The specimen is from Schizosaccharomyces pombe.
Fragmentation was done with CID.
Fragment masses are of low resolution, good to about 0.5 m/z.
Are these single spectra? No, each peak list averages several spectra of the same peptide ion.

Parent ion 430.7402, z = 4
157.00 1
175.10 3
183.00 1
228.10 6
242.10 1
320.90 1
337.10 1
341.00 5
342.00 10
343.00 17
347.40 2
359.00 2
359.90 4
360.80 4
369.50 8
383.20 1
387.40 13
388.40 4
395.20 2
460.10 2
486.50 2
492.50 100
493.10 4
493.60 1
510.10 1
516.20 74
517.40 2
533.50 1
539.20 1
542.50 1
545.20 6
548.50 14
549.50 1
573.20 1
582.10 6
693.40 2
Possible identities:
  SSAPSKPAETAPVKPPR (high)
Mods: none
Elemental formula: C75H126N22O24
Theoretical neutral mass: 1718.9315 Da
Explained intensity: 69%
Species: Schizosaccharomyces pombe
Order not fixed by the main ion series: S2-A3, S5-K6, P7-R17
Assigned peaks: 582.10 -> y11(2+) | 460.10 -> y13(3+) | 492.50 -> y14(3+) | 545.20 -> y16(3+) | 343.00 -> b4 | 228.10 -> b3-H2O | 516.20 -> y15(3+) or b16(3+)